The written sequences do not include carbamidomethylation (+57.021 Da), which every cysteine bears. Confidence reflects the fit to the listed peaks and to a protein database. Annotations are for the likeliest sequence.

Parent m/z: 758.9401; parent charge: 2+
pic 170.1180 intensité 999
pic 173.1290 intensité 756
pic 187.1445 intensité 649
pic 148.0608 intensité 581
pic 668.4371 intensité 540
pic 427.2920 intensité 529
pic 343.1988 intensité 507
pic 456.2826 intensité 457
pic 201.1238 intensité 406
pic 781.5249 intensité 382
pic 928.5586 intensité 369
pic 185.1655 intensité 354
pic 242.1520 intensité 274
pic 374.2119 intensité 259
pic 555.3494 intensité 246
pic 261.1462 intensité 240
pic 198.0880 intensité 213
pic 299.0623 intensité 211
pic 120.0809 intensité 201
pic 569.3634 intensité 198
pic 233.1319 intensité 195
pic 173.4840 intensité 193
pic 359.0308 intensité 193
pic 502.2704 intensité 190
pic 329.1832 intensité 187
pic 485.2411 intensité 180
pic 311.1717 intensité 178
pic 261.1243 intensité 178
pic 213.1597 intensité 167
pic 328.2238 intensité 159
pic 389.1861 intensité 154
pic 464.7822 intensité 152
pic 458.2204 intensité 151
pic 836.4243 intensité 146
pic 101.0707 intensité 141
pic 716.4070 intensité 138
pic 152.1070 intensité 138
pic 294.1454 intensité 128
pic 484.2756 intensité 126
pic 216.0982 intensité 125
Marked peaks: 148.0608 is y1 +E; 261.1462 is y2 +L; 213.1597 is b2 +VL; 427.2920 is b3 +K(hib); 555.3494 is b4 +Q; 668.4371 is b5 +L; 781.5249 is b6 +L; 928.5586 is b7 +M(ox); 464.7822 is b7++; 458.2204 is y4-H2O; 185.1655 is a2; 311.1717 is internal LQS-H2O; 329.1832 is internal LQS; 374.2119 is internal LLM(ox); 389.1861 is internal M(ox)LQ; 456.2826 is internal LK(hib)Q; 502.2704 is internal QLLM(ox); 101.0707 is immonium Q
Interpretation: VLK(hib)QLLM(ox)LQSLE
Posterior probability: 90%
Close rivals: none close
Modified residues: hydroxyisobutyrylation on K3 and oxidation on M7
Chemical formula: C68H121N15O21S
Error: +4.9 ppm
Explained intensity: 46%
Cleavages seen: 8 of 11
Protein's organism: Mus musculus
Precursor neutral mass: 1515.866 Da

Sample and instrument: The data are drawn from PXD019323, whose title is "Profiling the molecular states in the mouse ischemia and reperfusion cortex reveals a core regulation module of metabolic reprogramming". The sample was obtained from Mus musculus. Digestion: trypsin. The peptide ions were fragmented by HCD; the mass spectrometer was Q Exactive Plus.